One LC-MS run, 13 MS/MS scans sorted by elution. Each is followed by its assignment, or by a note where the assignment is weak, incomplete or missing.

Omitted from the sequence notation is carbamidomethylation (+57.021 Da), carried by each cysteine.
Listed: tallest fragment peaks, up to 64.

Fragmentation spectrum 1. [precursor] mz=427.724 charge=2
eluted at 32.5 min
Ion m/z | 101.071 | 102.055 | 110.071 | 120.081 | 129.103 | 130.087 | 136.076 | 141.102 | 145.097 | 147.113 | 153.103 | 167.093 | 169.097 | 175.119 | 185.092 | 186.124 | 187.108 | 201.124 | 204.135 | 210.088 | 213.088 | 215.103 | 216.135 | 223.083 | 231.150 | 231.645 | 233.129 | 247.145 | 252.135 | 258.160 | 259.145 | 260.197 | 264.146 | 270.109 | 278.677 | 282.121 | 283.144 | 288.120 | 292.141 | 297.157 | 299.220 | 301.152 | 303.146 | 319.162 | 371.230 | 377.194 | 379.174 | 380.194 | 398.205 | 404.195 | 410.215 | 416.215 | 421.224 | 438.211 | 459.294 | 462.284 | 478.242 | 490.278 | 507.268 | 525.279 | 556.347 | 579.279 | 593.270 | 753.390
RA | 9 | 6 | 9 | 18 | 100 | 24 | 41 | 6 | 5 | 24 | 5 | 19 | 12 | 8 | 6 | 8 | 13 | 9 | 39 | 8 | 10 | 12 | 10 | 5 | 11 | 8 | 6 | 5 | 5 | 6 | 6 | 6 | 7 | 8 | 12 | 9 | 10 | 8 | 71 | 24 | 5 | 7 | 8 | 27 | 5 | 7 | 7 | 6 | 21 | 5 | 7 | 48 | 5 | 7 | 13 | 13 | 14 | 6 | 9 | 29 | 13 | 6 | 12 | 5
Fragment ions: y1-H2O 129.10, y4 416.22, imm Y 136.08, y2 204.14, y3 319.16, y1 147.11, y1-NH3 130.09, y4-H2O 398.21, imm F 120.08, y2-NH3 187.11, int. PN(deam)G 270.11, y2-H2O 186.12, y3-H2O 301.15, b2-NH3 259.15, b2-H2O 258.16, y5 579.28, b3-H2O 421.22
Peptide candidates:
1. KFYPN(deam)GK (high)
Modifications: deamidation on N5
Share of listed intensity explained: 45%
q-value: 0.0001
Protein: MORN repeat protein (HMPREF0397_1486, D5RE51)
Organism: Fusobacterium nucleatum

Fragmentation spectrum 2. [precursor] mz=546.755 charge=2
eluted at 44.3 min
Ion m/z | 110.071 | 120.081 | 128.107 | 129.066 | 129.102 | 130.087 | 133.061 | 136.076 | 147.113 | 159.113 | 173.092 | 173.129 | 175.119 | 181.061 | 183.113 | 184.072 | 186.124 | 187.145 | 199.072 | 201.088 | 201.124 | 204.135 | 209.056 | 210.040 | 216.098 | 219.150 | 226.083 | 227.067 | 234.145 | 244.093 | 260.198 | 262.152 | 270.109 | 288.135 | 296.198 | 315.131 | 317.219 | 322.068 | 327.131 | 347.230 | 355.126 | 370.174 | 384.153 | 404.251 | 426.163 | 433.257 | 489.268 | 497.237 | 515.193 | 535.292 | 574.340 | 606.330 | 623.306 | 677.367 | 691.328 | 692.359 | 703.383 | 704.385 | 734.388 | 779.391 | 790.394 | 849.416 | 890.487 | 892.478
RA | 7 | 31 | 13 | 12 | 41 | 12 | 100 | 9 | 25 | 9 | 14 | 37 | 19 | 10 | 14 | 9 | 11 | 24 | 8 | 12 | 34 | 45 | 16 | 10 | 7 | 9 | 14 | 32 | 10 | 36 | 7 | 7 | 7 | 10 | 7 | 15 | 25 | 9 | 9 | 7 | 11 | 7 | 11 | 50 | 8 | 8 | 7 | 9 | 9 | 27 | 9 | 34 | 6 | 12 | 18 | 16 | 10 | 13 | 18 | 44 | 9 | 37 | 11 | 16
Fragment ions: y4 404.25, y2 204.14, y1-H2O 129.10, y9 849.42, b2 244.09, y6 606.33, b2-NH3 227.07, y5 535.29, y1 147.11, y3 317.22, y8 734.39, int. N(deam)GAA 315.13, b2-H2O 226.08, y7 677.37, y1-NH3 130.09, y2-H2O 186.12, a2 216.10
Peptide candidates:
1. DQN(deam)GAAMSLGK (high)
Modifications: deamidation on N3
Share of listed intensity explained: 39%
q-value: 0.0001
Protein: Formate acetyltransferase (pflB, D5RDZ7)
Organism: Fusobacterium nucleatum

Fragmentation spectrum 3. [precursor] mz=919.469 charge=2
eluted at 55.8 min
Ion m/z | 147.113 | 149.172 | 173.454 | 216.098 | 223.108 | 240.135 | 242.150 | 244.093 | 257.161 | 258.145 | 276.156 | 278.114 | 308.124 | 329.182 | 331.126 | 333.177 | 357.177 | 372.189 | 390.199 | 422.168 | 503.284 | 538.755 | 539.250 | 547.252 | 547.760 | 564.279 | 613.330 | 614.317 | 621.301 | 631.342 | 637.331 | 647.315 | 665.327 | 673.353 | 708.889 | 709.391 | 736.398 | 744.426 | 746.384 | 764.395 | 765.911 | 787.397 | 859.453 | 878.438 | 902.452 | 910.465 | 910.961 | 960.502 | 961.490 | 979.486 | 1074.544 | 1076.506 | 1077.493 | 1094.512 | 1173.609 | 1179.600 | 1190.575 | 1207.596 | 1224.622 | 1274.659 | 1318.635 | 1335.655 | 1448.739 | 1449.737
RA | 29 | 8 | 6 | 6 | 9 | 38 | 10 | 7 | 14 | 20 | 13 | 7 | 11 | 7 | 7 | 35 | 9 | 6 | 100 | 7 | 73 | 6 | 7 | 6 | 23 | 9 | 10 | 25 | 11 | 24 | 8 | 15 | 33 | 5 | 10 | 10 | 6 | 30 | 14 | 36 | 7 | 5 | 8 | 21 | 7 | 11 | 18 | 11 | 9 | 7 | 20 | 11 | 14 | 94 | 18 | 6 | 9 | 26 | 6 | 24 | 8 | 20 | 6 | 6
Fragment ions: y4 390.20, b10 1094.51, y5 503.28, b7 764.40, y3 333.18, b6 665.33, y7 744.43, y1 147.11, b11 1207.60, y6-NH3 614.32, y6 631.34, y12 1274.66, b10²⁺ 547.76, b8 878.44, y10 1074.54, b12 1335.66, y2-H2O 258.15, prec-NH3²⁺ 910.96, y11 1173.61, b6-H2O 647.32, b10-NH3 1077.49, b7-H2O 746.38, int. NK(me) 257.16, y2 276.16, y9 960.50, b3 308.12, b10-H2O 1076.51, prec-H2O²⁺ 910.47, y6-H2O 613.33, y13²⁺ iso1 709.39, int. IQ 242.15, y13²⁺ 708.89, b5 564.28, int. DIQ 357.18, b11-NH3 1190.58, b12-NH3 1318.64, y8 859.45, a6 637.33, b10-NH3²⁺ 539.25, b9 979.49, b4 422.17, int. GGE 244.09, y14²⁺ 765.91, int. YN 278.11, int. NTD 331.13, a11 1179.60, b5-NH3 547.25, b10-H2O²⁺ 538.76, y4-H2O 372.19, a7 736.40, b13 iso1 1449.74, int. NT 216.10, b13 1448.74
Peptide candidates:
1. SGYNK(me)TVNTDIQLGGEK (fairly high)
Modifications: methylation on K5
Share of listed intensity explained: 90%
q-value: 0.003
Protein: Outer membrane autotransporter barrel domain protein (HMPREF0397_1639, D5REK4)
Organism: Fusobacterium nucleatum

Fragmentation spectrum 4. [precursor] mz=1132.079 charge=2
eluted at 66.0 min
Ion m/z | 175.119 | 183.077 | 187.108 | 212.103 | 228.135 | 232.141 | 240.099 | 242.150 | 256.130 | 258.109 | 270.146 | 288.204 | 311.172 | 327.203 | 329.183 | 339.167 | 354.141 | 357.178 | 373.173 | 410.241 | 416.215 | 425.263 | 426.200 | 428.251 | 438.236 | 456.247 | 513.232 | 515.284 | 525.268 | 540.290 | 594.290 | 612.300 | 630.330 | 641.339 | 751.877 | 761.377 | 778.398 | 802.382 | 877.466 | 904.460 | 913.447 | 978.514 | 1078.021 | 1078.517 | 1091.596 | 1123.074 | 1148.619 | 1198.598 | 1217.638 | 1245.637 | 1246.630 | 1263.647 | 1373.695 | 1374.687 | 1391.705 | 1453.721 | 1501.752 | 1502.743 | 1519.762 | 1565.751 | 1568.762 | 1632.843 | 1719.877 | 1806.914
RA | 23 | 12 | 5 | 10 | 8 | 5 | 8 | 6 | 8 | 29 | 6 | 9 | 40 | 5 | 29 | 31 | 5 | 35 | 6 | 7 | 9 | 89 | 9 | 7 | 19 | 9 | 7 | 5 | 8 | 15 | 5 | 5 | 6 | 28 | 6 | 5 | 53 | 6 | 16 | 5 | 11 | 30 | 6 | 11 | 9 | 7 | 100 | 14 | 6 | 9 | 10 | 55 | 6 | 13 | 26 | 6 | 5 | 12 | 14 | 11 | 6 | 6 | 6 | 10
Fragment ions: y10 1148.62, y3 425.26, y11 1263.65, y6 778.40, b4 357.18, b4-H2O 339.17, y8 978.51, b3 258.11, a4 329.18, y5 641.34, y12 1391.71, y1 175.12, b5-H2O 438.24, y7 877.47, y4 540.29, y13 1519.76, y12-NH3 1374.69, y13-NH3 1502.74, b2-H2O 183.08, y11-NH3 1246.63, y16 1806.91, y2 288.20, y9 1091.60, y11-H2O 1245.64, b5 456.25, int. SSLQ 416.22, b6-H2O 525.27, int. AGV 228.14, b3-H2O 240.10, a5 428.25, prec-NH3²⁺ 1123.07, y14 1632.84, y13-NH3²⁺ 751.88, y15 1719.88, y12-H2O 1373.70, int. LQ 242.15, y13-H2O 1501.75, y6-NH3 761.38, int. HTD 354.14, int. AGVV 327.20, b7-H2O 612.30, int. VS 187.11
Peptide candidates:
1. EAGVVSSLQQN(deam)GITVHTDHIR at M+1 (fairly high)
Modifications: deamidation on N11
Share of listed intensity explained: 80%
Protein: LUD domain-containing protein (HMPREF0397_1652, D5REL7)
Organism: Fusobacterium nucleatum

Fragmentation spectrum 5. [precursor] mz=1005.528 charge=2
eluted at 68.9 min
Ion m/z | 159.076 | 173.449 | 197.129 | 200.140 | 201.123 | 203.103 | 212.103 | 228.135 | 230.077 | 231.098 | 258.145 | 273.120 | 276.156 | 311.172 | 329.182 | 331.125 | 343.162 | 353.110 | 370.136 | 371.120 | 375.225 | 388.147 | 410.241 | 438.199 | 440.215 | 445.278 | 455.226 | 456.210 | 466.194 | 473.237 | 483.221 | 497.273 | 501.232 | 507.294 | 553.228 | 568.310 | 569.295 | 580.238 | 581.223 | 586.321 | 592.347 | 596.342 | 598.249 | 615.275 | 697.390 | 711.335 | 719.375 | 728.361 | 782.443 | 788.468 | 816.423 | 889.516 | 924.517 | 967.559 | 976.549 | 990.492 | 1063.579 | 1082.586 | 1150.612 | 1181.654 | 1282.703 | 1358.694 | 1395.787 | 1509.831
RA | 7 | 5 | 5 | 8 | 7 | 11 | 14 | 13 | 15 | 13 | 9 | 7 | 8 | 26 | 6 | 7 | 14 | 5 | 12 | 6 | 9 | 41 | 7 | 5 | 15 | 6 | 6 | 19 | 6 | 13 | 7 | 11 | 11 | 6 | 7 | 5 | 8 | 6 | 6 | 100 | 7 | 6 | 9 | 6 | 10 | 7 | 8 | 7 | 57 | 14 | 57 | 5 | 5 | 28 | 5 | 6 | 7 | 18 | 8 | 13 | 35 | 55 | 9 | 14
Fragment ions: y5 586.32, y7 782.44, b4 388.15, y12 1282.70, y9 967.56, int. VPN 311.17, y10 1082.59, int. ND 230.08, int. PNVE 440.22, y14 1509.83, int. NDI 343.16, int. PN 212.10, y11 1181.65, int. IN 228.14, a5 473.24, b4-H2O 370.14, b5 501.23, b6-NH3 598.25, y13 1395.79, y3 375.23, y2-H2O 258.15, int. IN-CO 200.14, y2 276.16, y5-NH3 569.30, b7 728.36, b7-NH3 711.34, int. VPNV 410.24, int. TV 201.12, b3 273.12, b5-H2O 483.22, b2 159.08, int. TND 331.13, b6 615.28, b4-NH3 371.12, int. NIT 329.18, int. PVPNV 507.29, int. PV 197.13, y5-H2O 568.31
Peptide candidates:
1. GTNDINITVN(deam)GKPVPNVEK (high)
Modifications: deamidation on N10
Share of listed intensity explained: 66%
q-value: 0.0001
Protein: Fusobacterium outer membrane protein family (HMPREF0397_1154, D5RD69)
Organism: Fusobacterium nucleatum

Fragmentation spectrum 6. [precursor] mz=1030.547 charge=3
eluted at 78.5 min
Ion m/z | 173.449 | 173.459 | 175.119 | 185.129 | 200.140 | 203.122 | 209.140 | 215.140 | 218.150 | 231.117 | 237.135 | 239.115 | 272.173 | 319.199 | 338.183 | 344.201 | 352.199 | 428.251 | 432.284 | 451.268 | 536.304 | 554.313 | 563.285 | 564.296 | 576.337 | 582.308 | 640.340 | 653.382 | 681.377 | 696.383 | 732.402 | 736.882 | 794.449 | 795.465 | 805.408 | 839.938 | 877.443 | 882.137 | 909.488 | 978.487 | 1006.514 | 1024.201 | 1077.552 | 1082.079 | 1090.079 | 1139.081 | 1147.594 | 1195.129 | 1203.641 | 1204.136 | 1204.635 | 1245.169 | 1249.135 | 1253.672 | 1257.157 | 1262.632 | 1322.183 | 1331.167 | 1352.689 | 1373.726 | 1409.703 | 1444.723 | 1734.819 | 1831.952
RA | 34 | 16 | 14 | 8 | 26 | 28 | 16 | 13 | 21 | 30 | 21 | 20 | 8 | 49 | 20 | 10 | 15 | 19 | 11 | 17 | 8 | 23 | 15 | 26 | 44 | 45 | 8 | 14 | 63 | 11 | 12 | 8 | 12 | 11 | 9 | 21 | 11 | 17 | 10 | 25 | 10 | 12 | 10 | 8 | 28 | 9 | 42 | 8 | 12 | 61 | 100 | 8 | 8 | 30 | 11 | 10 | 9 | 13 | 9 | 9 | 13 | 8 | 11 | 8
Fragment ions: y24²⁺ iso1 1204.64, b6 681.38, y24²⁺ 1204.14, y3 319.20, b5 582.31, y6 576.34, y23²⁺ 1147.59, y25²⁺ 1253.67, b2 231.12, y22²⁺ 1090.08, a2 203.12, b5-H2O 564.30, y2-H2O 200.14, a5 554.31, y2 218.15, int. HV 237.14, int. THV 338.18, int. TH 239.12, int. VLTH 451.27, int. HV-CO 209.14, int. LTH 352.20, a6 653.38, int. LT 215.14, prec-NH3³⁺ 1024.20, y4 432.28, b3 344.20, b10-H2O 1077.55, b8 909.49, y8 805.41, y23-NH3²⁺ 1139.08, y24-H2O²⁺ 1195.13
Peptide candidates:
1. MVLTHVIN(deam)GETSIVTGKTVTSINDGSITAK at M+2 (fairly high)
Modifications: deamidation on N8
Share of listed intensity explained: 67%
Protein: Autotransporter domain-containing protein (CJ209_05390, A0A2N6TJ06)
Organism: Fusobacterium nucleatum

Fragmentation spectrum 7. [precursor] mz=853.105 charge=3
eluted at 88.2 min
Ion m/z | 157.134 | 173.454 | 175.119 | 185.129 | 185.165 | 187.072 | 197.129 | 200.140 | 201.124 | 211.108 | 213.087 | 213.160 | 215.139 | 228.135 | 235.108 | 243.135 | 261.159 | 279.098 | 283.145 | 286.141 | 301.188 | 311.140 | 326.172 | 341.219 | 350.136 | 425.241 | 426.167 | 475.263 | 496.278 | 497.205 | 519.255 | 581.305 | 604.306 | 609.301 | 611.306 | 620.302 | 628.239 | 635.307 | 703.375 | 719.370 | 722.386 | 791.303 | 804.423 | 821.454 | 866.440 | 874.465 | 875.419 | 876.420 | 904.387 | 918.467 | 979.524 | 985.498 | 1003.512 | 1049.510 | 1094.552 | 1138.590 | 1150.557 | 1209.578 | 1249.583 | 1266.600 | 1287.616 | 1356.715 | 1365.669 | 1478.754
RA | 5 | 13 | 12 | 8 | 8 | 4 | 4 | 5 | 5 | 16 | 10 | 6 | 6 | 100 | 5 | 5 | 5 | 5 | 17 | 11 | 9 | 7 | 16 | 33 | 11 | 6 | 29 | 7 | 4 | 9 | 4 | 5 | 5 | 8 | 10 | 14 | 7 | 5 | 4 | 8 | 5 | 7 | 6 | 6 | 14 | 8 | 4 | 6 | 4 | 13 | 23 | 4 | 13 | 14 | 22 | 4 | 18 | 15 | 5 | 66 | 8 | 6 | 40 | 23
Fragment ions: y10 1150.56, y9 1049.51, y8 918.47, y1 175.12, b2 185.13, b6 609.30, y11 1287.62, y4 475.26, y7 804.42, b8 821.45, a2 157.13, a6 581.31, y5 604.31, b7 722.39, y11-H2O²⁺ 635.31, b11-H2O 1138.59, y6 703.38
Peptide candidates:
1. LAETGHLVFSTLHTMNTVESVNR at M+1 (high)
Modifications: none
Share of listed intensity explained: 17%
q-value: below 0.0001
Protein: Twitching motility protein (pilT, D5RF97)
Organism: Fusobacterium nucleatum

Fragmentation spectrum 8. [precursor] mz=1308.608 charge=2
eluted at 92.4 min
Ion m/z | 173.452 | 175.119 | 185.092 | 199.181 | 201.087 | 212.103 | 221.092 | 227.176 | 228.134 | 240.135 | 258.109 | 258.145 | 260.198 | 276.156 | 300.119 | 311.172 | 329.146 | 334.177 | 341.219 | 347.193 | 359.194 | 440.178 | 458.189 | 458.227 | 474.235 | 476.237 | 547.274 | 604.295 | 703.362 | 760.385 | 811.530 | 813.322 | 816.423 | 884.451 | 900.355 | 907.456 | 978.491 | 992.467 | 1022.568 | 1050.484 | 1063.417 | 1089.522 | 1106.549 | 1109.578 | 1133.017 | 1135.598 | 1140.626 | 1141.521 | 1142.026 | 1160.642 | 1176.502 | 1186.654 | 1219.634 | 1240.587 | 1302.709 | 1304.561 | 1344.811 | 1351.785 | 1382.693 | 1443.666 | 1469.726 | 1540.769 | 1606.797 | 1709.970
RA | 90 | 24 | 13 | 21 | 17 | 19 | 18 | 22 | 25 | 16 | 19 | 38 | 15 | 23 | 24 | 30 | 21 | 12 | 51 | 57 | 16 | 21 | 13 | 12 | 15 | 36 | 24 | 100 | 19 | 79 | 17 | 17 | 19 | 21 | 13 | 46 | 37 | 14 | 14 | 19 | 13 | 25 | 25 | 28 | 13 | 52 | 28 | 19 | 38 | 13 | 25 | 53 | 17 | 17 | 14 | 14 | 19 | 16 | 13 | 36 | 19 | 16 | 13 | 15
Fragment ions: y6 604.30, y8 760.39, y3 347.19, y9 907.46, y2-H2O 258.15, y22²⁺ iso1 1142.03, y10 978.49, y4 476.24, y11-NH3 1089.52, y11 1106.55, int. VGA 228.13, int. PSN(deam) 300.12, y5 547.27, y2 276.16, int. GAEA 329.15, int. GAE 258.11, y14 1469.73, y22²⁺ 1141.52, y7 703.36, b2 221.09, y12 1219.63, y15 1606.80, y22-NH3²⁺ 1133.02, int. PSN(deam)GT 458.19, y13 1382.69, y4-H2O 458.23, b3 334.18
Peptide candidates:
1. YGIPSN(deam)GTMSHSYIQAFGVGAEAEK at M+1 (fairly high)
Modifications: deamidation on N6
Share of listed intensity explained: 48%
Protein: Nicotinate phosphoribosyltransferase (pncB, D5RBZ8)
Organism: Fusobacterium nucleatum

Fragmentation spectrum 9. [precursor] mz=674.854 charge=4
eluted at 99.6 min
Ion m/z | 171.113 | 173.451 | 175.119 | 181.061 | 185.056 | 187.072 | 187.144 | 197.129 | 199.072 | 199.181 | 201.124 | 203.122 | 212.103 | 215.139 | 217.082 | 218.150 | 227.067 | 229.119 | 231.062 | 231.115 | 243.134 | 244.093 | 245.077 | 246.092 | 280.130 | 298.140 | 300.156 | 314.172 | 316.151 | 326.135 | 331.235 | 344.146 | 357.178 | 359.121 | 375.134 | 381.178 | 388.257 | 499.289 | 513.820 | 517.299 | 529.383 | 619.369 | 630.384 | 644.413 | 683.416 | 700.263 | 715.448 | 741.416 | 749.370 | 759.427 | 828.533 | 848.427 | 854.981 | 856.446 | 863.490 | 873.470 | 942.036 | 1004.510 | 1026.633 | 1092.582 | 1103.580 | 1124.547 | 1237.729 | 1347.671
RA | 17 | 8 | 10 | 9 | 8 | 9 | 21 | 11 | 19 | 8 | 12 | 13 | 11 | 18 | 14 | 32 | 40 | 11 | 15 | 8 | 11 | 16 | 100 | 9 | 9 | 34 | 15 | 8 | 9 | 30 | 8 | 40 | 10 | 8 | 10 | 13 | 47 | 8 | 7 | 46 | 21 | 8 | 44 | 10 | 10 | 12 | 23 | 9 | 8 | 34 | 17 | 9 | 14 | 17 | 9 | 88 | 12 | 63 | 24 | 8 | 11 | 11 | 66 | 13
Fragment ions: y11 1237.73, y9 1026.63, y6 715.45, y4 529.38, y7 828.53, b2 171.11, y15-NH3²⁺ 854.98, y1 175.12, y5 644.41, y12²⁺ 683.42, y15²⁺ 863.49, y11²⁺ 619.37, y9²⁺ 513.82
Peptide candidates:
1. GLN(deam)DLDADGVQTMKPNPTLADLLKR (medium)
2. GLNDLDADGVQ(deam)TMKPNPTLADLLKR (very low)
3. GLNDLDADGVQTMKPNPTLADLLKR at M+1 (very low)
Deamidation and a 13C precursor both add about 1 Da.
Protein: Fructose-bisphosphate aldolase class 1 (fda, Q8RGH3)
Organism: Fusobacterium nucleatum

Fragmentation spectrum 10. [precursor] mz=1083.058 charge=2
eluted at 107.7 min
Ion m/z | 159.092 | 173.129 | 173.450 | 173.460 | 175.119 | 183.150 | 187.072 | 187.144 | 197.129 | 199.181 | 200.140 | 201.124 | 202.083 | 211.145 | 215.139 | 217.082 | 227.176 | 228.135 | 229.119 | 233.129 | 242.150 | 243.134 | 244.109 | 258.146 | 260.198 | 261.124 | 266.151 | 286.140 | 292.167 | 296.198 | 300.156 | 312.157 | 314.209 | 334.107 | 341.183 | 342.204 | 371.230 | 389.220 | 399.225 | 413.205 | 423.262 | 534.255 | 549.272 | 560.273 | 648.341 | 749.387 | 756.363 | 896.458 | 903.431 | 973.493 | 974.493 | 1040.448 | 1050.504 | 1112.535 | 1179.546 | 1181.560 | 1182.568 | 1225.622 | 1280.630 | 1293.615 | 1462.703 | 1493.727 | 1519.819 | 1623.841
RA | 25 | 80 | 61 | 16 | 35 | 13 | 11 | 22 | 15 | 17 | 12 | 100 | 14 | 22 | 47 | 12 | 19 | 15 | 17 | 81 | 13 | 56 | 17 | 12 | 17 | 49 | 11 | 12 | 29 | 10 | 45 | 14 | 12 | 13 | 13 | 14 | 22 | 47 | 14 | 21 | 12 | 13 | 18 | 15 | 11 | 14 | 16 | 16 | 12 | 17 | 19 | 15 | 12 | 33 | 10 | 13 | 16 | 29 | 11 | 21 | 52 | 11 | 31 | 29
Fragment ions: b2 201.12, a2 173.13, y12 1462.70, int. PYK 389.22, int. PSVE 413.21, y2 260.20, y16-H2O²⁺ 973.49, y6 756.36, int. PSVEF 560.27, int. SMD 334.11, y7 903.43, y3 423.26, b3 314.21, y8 1050.50, b3-H2O 296.20, y9 1179.55
Peptide candidates:
1. TVLPYKPSVEFFSMDYIK at M+1 (high)
Modifications: none
Share of listed intensity explained: 29%
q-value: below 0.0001
Protein: DUF4299 domain-containing protein (HMPREF0397_1356, D5RDS1)
Organism: Fusobacterium nucleatum

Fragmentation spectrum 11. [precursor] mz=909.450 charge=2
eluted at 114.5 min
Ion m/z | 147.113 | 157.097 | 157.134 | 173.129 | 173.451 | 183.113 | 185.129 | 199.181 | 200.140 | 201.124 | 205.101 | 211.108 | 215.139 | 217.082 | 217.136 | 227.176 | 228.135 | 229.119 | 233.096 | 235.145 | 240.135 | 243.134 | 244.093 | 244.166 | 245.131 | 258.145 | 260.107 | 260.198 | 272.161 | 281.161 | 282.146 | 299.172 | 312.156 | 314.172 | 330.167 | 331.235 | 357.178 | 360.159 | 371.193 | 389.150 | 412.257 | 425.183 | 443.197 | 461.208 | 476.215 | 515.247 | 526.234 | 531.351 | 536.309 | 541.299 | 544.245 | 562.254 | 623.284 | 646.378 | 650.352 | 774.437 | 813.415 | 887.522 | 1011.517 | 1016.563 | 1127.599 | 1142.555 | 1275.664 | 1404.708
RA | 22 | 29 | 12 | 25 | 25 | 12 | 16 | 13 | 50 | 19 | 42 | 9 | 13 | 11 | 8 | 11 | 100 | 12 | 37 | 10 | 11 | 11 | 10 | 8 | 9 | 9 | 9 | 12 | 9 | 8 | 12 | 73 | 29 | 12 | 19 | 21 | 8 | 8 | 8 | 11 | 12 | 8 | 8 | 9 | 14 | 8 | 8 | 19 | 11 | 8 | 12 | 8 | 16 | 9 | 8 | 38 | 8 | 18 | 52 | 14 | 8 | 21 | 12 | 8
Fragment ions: y8 1011.52, a2 205.10, b2 233.10, int. LDT-H2O 312.16, y1 147.11, y9 1142.56, int. LDT 330.17, int. PTYNF 623.28, int. PTYN 476.22, b5-H2O 544.25, y4 536.31, b4 461.21, y2-H2O 258.15, int. MLD 360.16, int. TYNF 526.23, y6 813.42, b4-H2O 443.20, int. YNF 425.18, b5 562.25, y5 650.35
Peptide candidates:
1. TMLDTIMPTYNFLEK at M+1 (high)
Modifications: none
Share of listed intensity explained: 32%
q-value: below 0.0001
Protein: Dihydroxyacetone kinase, L subunit (dhaL, D5RCT6)
Organism: Fusobacterium nucleatum

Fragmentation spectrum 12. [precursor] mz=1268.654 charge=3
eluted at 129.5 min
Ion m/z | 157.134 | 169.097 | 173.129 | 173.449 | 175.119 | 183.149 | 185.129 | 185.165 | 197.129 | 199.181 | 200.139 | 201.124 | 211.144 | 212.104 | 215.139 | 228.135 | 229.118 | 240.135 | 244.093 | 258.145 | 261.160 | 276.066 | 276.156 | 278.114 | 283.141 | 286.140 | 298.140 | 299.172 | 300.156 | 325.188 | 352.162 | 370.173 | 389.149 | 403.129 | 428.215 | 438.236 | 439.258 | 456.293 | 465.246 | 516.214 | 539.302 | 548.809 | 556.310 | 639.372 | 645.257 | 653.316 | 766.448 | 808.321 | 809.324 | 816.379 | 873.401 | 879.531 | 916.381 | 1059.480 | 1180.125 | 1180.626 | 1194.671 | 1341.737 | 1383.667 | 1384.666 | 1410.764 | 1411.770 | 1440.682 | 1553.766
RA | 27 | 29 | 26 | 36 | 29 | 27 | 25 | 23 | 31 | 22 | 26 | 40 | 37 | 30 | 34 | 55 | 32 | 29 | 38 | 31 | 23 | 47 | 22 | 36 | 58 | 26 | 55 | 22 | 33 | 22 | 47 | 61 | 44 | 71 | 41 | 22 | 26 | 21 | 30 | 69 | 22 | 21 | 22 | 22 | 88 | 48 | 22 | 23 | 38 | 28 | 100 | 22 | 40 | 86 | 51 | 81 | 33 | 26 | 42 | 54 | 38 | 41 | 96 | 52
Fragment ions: y7 873.40, y12 1440.68, y8 1059.48, int. PANS 370.17, int. PAN 283.14, int. EPA 298.14, y11 iso1 1384.67, y13 1553.77, y5 653.32, y11 1383.67, b4 428.22, b3 300.16, b11 1194.67, y2-H2O 258.15, y6 816.38, a2 157.13, int. PIID 439.26, b12 1341.74, b2 185.13, int. PIIDTV 639.37, y2 276.16, int. LGAG 299.17, b5 556.31, b8 879.53, b10-H2O²⁺ 539.30, int. PNI 325.19, b7 766.45
Peptide candidates:
1. AIDQKPIIDTVFLGAGEPANSIIGPNIWGYYDVEK (fairly high)
Modifications: none
Share of listed intensity explained: 44%
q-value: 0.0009
Protein: ABC transporter, substrate-binding protein, family 5 (oppA3, D5RBV3)
Organism: Fusobacterium nucleatum

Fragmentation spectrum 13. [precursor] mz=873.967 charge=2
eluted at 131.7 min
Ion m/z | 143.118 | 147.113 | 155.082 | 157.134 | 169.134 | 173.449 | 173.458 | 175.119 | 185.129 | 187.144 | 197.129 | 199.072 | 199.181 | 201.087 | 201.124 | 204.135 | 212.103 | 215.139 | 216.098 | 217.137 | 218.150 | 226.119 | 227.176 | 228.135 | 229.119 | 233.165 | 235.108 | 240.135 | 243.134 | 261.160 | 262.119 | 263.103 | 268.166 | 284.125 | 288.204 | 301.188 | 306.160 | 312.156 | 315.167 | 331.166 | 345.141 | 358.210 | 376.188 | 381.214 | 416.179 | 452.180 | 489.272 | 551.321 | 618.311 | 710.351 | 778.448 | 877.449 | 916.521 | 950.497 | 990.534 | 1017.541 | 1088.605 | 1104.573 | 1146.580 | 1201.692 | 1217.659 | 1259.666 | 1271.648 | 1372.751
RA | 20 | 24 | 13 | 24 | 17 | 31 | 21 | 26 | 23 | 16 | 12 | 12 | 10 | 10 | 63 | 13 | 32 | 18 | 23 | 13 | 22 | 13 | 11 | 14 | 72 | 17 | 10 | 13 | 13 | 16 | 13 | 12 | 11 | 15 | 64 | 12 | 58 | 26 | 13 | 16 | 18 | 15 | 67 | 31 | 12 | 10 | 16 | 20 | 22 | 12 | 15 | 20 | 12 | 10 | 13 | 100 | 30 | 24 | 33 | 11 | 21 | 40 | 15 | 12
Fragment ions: y2 306.16, y1 175.12, y9 1104.57, b2 216.10, y10 1217.66, y7 877.45, b3 345.14, y8 990.53, b4 416.18, b2-NH3 199.07
Peptide candidates:
1. TNEALLNIIETIDMR at M+1 (fairly high)
Modifications: none
Share of listed intensity explained: 16%
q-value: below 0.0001
Protein: tRNA modification GTPase MnmE (trmE, D5RE68)
Organism: Fusobacterium nucleatum

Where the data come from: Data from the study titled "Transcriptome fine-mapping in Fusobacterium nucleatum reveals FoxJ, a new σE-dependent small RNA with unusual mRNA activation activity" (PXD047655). Sample: Fusobacterium nucleatum subsp. nucleatum ATCC 23726. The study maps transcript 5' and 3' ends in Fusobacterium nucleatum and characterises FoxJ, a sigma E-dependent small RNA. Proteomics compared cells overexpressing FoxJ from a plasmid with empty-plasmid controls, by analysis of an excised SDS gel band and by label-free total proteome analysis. Cleaved with trypsin. Fragmentation by HCD; spectra measured on Orbitrap Fusion.